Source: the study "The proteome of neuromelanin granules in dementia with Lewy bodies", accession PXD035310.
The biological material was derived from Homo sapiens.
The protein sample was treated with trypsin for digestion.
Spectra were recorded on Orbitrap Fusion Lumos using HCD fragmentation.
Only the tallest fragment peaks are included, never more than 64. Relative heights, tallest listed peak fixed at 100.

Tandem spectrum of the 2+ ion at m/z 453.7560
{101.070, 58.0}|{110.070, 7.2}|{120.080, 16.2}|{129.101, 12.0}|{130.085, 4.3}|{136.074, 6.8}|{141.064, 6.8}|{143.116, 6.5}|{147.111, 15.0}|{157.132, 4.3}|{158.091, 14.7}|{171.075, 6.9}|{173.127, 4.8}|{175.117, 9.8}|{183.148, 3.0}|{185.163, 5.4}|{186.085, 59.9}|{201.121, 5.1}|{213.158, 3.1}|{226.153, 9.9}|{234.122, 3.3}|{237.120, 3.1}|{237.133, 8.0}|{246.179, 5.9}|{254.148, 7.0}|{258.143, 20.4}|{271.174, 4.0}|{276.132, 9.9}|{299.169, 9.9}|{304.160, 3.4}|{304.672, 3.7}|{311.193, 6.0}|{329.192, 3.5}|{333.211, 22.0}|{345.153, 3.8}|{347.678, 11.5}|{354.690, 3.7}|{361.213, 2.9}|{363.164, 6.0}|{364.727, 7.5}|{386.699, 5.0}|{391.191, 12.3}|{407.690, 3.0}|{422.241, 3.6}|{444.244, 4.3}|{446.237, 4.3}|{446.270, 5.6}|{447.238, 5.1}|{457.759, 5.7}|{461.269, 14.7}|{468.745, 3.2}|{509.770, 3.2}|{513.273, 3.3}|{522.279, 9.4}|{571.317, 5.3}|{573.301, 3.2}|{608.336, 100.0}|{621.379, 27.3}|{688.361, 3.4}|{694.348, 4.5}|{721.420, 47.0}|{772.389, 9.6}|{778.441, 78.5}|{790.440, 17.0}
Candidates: {"(cam)-AGIFQSVK": 0.80}
Neutral mass: 905.497 Da
Annotation: a1 at 101.070; immonium F at 120.080; y1-H2O at 129.101; y1-NH3 at 130.085; y1 at 147.111; a2 at 158.091; b2 at 186.085; y2 at 246.179; a3 at 271.174; internal FQ at 276.132; b3 at 299.169; y5^2 at 304.672; y3 at 333.211; internal FQS-H2O at 345.153; y6^2 at 361.213; internal FQS at 363.164; y4-NH3 at 444.244; b4 at 446.237; y4 at 461.269; y5 at 608.336; y6 at 721.420; y7 at 778.441